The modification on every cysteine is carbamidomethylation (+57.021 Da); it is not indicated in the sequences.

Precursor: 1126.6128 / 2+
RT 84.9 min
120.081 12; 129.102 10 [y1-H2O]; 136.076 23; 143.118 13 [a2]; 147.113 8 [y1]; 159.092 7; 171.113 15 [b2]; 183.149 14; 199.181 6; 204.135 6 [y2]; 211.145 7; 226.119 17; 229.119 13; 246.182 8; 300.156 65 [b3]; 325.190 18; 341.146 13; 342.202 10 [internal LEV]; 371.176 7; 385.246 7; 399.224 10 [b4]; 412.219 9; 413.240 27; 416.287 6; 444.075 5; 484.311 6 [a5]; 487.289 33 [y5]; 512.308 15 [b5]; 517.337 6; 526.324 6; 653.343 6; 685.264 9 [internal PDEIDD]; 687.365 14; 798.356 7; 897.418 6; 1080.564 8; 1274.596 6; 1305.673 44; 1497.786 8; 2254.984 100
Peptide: GLEVLIMPDEIDDIVIPSVGK (fairly confident, 90%)
Mods: none
Molecular formula: C101H170N22O33S
Calculated mass: 2251.2021 Da
Explained intensity: 33%
Bond coverage: 7 of 20
Source protein: Chaperone protein HtpG (htpG, A0AA87NRT2)
Neutral mass: 2251.211 Da
Likely interfering peptide: IADLIDEGTWCPLNSLYNPQDFETATGIVK, charge 3, m/z 1127.55; its peaks: 246.182 is y2, 413.240 is b4, 416.287 is y4, 517.337 is y5, 526.324 is b5, 1080.564 is y10, 1305.673 is y12

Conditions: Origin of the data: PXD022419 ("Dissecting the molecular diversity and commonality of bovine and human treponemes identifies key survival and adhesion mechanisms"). Recorded for this sample: material: cell pellet. Proteins were digested with trypsin. Data were collected on Q Exactive.